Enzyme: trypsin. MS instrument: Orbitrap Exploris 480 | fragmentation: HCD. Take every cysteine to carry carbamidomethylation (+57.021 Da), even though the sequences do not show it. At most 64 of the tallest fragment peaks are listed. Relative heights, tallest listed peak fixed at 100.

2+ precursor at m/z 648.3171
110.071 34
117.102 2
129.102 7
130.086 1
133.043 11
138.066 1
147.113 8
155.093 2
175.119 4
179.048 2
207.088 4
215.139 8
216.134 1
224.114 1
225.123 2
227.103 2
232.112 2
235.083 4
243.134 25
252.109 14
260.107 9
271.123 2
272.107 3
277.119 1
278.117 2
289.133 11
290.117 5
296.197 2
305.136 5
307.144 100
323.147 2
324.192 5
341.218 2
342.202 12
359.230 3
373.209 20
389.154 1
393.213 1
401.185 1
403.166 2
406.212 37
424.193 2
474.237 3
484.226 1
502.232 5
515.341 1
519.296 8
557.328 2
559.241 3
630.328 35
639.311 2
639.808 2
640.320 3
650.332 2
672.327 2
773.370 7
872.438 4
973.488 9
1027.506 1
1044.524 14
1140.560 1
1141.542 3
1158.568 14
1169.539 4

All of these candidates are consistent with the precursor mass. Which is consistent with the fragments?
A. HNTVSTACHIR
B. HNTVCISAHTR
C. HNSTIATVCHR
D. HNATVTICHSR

Pick D, HNATVTICHSR. The b and y ion matches total 4 for A, 4 for B, 5 for C and 11 for D.

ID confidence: 0.99
Peak annotations:
  175.119 y1+
  559.241 y4+
  672.327 y5+
  773.370 y6+
  872.438 y7+
  973.488 y8+
  1044.524 y9+
  1158.568 y10+
  252.109 b2+
  323.147 b3+
  424.193 b4+
  1027.506 y9-NH3+
  1140.560 y10-H2O+
  1141.542 y10-NH3+
  235.083 b2-NH3+
  305.136 b3-H2O+
  224.114 a2+
  639.311 parent-H2O++
  639.808 parent-NH3++
  373.209 internal ATVT
  474.237 internal VTIC
  110.071 H immonium
  133.043 C(cam) immonium